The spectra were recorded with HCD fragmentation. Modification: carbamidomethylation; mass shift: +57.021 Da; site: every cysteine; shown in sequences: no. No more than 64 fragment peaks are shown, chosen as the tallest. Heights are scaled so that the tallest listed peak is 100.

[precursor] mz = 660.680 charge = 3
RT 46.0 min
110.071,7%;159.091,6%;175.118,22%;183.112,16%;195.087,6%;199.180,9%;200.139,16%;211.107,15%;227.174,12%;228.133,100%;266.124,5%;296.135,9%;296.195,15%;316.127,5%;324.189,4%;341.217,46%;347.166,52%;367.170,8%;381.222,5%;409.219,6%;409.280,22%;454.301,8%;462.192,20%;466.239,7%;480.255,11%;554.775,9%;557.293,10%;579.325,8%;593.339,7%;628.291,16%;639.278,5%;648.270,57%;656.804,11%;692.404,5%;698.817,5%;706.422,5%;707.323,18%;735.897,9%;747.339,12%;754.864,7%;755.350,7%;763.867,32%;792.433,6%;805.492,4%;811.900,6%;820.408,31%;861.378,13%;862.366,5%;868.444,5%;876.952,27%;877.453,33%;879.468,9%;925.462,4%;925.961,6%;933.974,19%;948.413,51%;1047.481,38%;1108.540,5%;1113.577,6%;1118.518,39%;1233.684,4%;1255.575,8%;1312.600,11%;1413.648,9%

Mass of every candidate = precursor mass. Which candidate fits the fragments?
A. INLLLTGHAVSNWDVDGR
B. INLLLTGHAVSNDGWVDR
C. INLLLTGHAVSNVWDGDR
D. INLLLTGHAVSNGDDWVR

Option C, INLLLTGHAVSNVWDGDR. The counts of b and y ions that match are 21 for A, 20 for B, 23 for C and 20 for D.

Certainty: very high, 99%
Ions assigned: 110.07 (imm(H)), 159.09 (imm(W)), 175.12 (y1), 195.09 (internal GH), 199.18 (internal LL-CO), 200.14 (a2), 211.11 (b2-NH3), 227.17 (internal LL), 228.13 (b2), 266.12 (internal GHA), 296.14 (internal TGH), 316.13 (y5-NH3++), 324.19 (b3-NH3), 341.22 (b3), 347.17 (y3), 367.17 (internal TGHA), 409.22 (internal LTGH), 454.30 (b4), 462.19 (y4), 628.29 (y11++), 648.27 (y5), 656.80 (y12++), 698.82 (y13-NH3++), 707.32 (y13++), 747.34 (y6), 754.86 (y14-H2O++), 755.35 (y14-NH3++), 763.87 (y14++), 811.90 (y15-NH3++), 820.41 (y15++), 861.38 (y7), 868.44 (y16-NH3++), 876.95 (y16++), 877.45 (y16++ M+1), 925.46 (y17-NH3++), 925.96 (y17-NH3++ M+1), 933.97 (y17++), 948.41 (y8), 1047.48 (y9), 1118.52 (y10), 1233.68 (b12), 1255.58 (y11), 1312.60 (y12), 1413.65 (y13)